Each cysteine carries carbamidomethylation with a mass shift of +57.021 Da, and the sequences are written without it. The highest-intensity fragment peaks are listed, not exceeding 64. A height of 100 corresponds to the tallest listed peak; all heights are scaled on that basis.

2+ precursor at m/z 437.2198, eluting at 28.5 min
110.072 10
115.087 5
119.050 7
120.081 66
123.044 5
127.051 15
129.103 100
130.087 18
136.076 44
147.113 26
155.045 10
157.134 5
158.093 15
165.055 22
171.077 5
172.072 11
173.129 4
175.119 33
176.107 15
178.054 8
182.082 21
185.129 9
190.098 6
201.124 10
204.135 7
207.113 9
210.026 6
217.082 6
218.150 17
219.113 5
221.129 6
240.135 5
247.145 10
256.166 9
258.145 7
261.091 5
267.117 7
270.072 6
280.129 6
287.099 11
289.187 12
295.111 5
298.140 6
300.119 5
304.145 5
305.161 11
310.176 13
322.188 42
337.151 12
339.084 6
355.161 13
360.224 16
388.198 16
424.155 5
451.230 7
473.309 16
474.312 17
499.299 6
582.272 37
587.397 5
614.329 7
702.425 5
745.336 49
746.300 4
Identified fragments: 120.081 [imm(F)] | 129.103 [y1-18] | 130.087 [y1-17] | 136.076 [imm(Y)] | 147.113 [y1] | 221.129 [a2] | 310.176 [y2]
Top candidate: FTDTVYK
Assignment confidence: moderate, 80%

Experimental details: Species of origin: Mus musculus. Proteomic comparison of isolated lung alveolar type 2 cells from postnatal day 21 mice. Mice carry the surfactant protein C I73T knock-in mutation, with or without AT2-specific Emc3 deletion, and are compared with controls. The aim is to see how Emc3 loss changes the proteome altered by the mutation. Conditions of this sample: strain: C57BL/6J; material: isolated lung alveolar type 2 cells; genotype: Sftpc I73T knock-in (I73T/CreERT). Peptides were produced with trypsin as the protease. Measured on Q Exactive HF (HCD).